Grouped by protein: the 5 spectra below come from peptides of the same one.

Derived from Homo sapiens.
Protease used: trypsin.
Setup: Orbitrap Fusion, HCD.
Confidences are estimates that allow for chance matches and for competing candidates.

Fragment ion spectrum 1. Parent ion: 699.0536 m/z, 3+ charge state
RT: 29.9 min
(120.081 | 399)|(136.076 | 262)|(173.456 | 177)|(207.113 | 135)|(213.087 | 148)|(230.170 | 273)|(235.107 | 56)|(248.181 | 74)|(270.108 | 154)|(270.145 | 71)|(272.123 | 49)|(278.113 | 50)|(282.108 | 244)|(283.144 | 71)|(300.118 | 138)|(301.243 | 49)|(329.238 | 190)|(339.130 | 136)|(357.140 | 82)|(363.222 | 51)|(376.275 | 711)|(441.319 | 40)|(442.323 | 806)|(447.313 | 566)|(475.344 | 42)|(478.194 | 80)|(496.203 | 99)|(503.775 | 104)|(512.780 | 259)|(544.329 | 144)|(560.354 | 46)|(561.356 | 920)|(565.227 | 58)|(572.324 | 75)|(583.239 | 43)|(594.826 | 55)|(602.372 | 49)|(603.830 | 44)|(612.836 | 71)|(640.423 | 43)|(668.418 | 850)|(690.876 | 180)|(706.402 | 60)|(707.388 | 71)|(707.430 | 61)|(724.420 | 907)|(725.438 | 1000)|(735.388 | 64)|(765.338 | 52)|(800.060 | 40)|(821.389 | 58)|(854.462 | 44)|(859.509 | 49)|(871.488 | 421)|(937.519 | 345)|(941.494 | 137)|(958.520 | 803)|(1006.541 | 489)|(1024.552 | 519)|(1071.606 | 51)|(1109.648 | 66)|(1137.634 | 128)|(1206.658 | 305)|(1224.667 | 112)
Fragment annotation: 376.275 [y1+ +K[TMT6plex]] | 447.313 [y2+ +A] | 561.356 [y3+ +N] | 724.420 [y4+ +Y] | 871.488 [y5+ +F] | 958.520 [y6+ +S] | 1071.606 [y7+ +I] | 329.238 [b1+ +[TMT6plex]-V] | 442.323 [b2+ +L] | 668.418 [b4+ +PE] | 725.438 [b5+ +G] | 937.519 [b7+ +PD] | 1024.552 [b8+ +S] | 1137.634 [b9+ +I] | 1224.667 [b10+ +S] | 544.329 [y3-NH3+] | 707.388 [y4-NH3+] | 854.462 [y5-NH3+] | 941.494 [y6-NH3+] | 707.430 [b5-H2O+] | 1006.541 [b8-H2O+] | 1206.658 [b10-H2O+] | 301.243 [a1+] | 640.423 [a4+] | 207.113 [int. SF-CO] | 213.087 [int. PD] | 235.107 [int. SF] | 270.108 [int. GPD] | 278.113 [int. YN] | 282.108 [int. PDS-H2O] | 300.118 [int. PDS] | 357.140 [int. GPDS] | 496.203 [int. PEGPD] | 583.239 [int. PEGPDS] | 120.081 [immonium F] | 136.076 [immonium Y] | 230.170 [tag ion]
Top hit: [TMT6plex]-VLPEGPDSISFYNAK[TMT6plex] [99%]

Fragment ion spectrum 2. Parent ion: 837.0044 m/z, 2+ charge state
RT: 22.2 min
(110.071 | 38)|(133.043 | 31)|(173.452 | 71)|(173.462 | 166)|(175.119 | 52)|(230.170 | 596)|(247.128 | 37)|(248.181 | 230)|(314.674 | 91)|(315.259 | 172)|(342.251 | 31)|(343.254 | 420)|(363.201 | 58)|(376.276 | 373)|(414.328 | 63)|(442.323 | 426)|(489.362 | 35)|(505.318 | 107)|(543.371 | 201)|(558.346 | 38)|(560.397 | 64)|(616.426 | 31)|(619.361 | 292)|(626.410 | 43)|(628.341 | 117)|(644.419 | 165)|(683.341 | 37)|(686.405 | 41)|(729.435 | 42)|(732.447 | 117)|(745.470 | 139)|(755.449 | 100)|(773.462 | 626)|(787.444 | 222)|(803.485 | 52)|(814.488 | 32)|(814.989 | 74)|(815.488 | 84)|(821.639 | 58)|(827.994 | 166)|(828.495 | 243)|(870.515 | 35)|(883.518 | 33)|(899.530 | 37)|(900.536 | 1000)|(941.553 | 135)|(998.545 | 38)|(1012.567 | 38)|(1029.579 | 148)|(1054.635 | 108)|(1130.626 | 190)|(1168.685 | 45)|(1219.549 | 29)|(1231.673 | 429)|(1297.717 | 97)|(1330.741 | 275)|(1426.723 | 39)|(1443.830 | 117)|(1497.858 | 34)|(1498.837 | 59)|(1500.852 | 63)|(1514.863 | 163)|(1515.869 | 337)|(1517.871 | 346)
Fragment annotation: 376.276 [y1+ +K[TMT6plex]] | 505.318 [y2+ +E] | 619.361 [y3+ +N] | 732.447 [y4+ +I] | 803.485 [y5+ +A] | 900.536 [y6+ +P] | 1029.579 [y7+ +E] | 1130.626 [y8+ +T] | 1231.673 [y9+ +T] | 1330.741 [y10+ +V] | 343.254 [b1+ +[TMT6plex]-L] | 442.323 [b2+ +V] | 543.371 [b3+ +T] | 644.419 [b4+ +T] | 773.462 [b5+ +E] | 870.515 [b6+ +P] | 941.553 [b7+ +A] | 1054.635 [b8+ +I] | 1168.685 [b9+ +N] | 1297.717 [b10+ +E] | 626.410 [b4-H2O+] | 755.449 [b5-H2O+] | 315.259 [a1+] | 414.328 [a2+] | 616.426 [a4+] | 745.470 [a5+] | 827.994 [precursor-H2O++] | 230.170 [tag ion] | 828.495 [precursor-H2O++ isotope]
Top hit: [TMT6plex]-LVTTEPAINEK[TMT6plex] [90%]

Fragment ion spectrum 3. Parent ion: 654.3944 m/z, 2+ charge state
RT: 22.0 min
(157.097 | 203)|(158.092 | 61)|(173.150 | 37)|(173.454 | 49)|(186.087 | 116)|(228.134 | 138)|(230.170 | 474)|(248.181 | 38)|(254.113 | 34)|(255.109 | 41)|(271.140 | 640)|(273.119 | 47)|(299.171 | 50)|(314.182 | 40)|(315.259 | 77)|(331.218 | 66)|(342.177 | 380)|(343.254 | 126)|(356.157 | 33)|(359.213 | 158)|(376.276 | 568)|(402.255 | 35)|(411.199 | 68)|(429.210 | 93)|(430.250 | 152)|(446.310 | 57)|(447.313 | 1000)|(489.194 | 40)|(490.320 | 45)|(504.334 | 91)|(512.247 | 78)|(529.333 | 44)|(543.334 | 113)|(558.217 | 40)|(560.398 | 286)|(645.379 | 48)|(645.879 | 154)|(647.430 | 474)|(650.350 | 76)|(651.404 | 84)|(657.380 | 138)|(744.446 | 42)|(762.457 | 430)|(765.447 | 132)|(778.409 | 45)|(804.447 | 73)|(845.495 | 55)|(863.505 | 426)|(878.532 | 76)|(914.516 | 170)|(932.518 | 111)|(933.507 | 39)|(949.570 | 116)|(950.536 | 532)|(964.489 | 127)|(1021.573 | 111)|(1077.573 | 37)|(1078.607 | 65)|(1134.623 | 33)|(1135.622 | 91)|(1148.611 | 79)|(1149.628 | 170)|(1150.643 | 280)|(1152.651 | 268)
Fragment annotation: 376.276 [y1+ +K[TMT6plex]] | 504.334 [y2+ +Q] | 651.404 [y3+ +F] | 765.447 [y4+ +N] | 878.532 [y5+ +L] | 949.570 [y6+ +A] | 359.213 [b1+ +[TMT6plex]-E] | 430.250 [b2+ +A] | 543.334 [b3+ +L] | 657.380 [b4+ +N] | 804.447 [b5+ +F] | 331.218 [a1+] | 402.255 [a2+] | 645.379 [precursor-H2O++] | 645.879 [precursor-NH3++] | 299.171 [int. ALN] | 230.170 [tag ion]
Top hit: [TMT6plex]-EALNFQK[TMT6plex] [90%]

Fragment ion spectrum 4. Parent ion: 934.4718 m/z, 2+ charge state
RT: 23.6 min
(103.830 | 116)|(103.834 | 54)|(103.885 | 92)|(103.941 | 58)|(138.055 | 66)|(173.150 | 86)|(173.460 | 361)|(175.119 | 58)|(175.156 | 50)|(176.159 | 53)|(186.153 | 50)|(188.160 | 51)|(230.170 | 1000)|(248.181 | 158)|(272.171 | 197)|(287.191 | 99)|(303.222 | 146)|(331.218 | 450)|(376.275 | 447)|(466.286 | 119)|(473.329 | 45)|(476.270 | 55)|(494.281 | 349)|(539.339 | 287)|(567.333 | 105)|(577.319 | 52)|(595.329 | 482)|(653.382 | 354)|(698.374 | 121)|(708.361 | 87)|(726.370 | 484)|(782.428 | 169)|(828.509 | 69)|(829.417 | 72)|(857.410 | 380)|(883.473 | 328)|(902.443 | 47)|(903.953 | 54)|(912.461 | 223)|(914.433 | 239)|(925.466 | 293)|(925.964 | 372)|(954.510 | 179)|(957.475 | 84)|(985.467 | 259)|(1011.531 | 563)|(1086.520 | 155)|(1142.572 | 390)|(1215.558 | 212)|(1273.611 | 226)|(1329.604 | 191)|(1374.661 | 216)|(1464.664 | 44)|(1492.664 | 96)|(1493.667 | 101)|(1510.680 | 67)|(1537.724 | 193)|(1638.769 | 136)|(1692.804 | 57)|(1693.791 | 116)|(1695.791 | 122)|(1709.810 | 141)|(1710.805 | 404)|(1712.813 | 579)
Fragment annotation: 376.275 [y1+ +K[TMT6plex]] | 539.339 [y2+ +Y] | 653.382 [y3+ +N] | 782.428 [y4+ +E] | 883.473 [y5+ +T] | 954.510 [y6+ +A] | 1011.531 [y7+ +G] | 1142.572 [y8+ +M] | 1273.611 [y9+ +M] | 1374.661 [y10+ +T] | 1537.724 [y11+ +Y] | 331.218 [b1+ +[TMT6plex]-T] | 494.281 [b2+ +Y] | 595.329 [b3+ +T] | 726.370 [b4+ +M] | 857.410 [b5+ +M] | 914.433 [b6+ +G] | 985.467 [b7+ +A] | 1086.520 [b8+ +T] | 1215.558 [b9+ +E] | 1329.604 [b10+ +N] | 1492.664 [b11+ +Y] | 476.270 [b2-H2O+] | 577.319 [b3-H2O+] | 708.361 [b4-H2O+] | 303.222 [a1+] | 466.286 [a2+] | 567.333 [a3+] | 698.374 [a4+] | 829.417 [a5+] | 957.475 [a7+] | 1464.664 [a11+] | 925.466 [precursor-H2O++] | 925.964 [precursor-NH3++] | 230.170 [tag ion] | 1493.667 [b11+ isotope]
Top hit: [TMT6plex]-TYTMMGATENYK[TMT6plex] [99%]

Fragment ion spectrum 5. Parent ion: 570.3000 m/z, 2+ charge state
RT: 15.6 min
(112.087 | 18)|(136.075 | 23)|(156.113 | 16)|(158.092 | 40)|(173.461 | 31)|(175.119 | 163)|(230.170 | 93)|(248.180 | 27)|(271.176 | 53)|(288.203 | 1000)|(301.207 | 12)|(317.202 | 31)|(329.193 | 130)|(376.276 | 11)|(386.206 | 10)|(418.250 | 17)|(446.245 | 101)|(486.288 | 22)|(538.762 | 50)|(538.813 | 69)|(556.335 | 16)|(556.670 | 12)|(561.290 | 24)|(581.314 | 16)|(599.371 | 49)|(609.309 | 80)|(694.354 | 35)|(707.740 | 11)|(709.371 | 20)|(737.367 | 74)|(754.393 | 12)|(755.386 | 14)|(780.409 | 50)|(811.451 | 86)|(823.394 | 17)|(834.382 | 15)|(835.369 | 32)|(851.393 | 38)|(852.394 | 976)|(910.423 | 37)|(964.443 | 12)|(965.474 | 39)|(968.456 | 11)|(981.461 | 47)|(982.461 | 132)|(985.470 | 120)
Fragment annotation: 175.119 [y1+ +R] | 288.203 [y2+ +L] | 694.354 [y5+ +YQD] | 823.394 [y6+ +E] | 317.202 [b1+ +[TMT6plex]-S] | 446.245 [b2+ +E] | 609.309 [b3+ +Y] | 737.367 [b4+ +Q] | 852.394 [b5+ +D] | 965.474 [b6+ +L] | 158.092 [y1-NH3+] | 271.176 [y2-NH3+] | 386.206 [y3-NH3+] | 834.382 [b5-H2O+] | 835.369 [b5-NH3+] | 418.250 [a2+] | 581.314 [a3+] | 709.371 [a4+] | 561.290 [precursor-H2O++] | 112.087 [immonium R-NH3] | 136.075 [immonium Y] | 230.170 [tag ion]
Top hit: [TMT6plex]-SEYQDLR [99%]

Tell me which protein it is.
Kinesin-like protein KIF9 (KIF9, Q9HAQ2).

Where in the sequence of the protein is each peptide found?
TYTMMGATENYK (100-111), LVTTEPAINEK (339-349), EALNFQK (629-635), SEYQDLR (672-678), VLPEGPDSISFYNAK (754-768).

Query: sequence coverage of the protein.
Coverage 7% (52/790 residues).